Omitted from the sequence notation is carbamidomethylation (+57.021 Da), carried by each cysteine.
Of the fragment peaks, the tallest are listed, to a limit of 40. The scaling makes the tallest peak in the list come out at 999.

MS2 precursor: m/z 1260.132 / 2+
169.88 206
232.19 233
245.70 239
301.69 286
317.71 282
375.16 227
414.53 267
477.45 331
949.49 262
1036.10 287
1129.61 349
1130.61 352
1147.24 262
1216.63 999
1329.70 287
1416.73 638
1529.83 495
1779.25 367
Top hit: TSWLQDCVLSLSPTNDLMVIAR
Probability correct: 90%
Could also be: none in contention
Elemental formula: C109H179N29O35S2
Calculated monoisotopic mass: 2518.2560 Da
Intensity explained: 53%
Bonds covered: 6 of 21
Protein: Rab3 GTPase-activating protein non-catalytic subunit (RAB3GAP2, Q9H2M9)
Residues: 72-93
Species: Homo sapiens
Labelled peaks: y10 1129.61, y11 +S 1216.63, y12 +L 1329.70, y13 +S 1416.73, y14 +L 1529.83, b3 +TSW 375.16, y10 isotope 1130.61

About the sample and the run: Sampled organism(s): Homo sapiens. Enzyme: trypsin. Mass spectrometer: Orbitrap Fusion Lumos.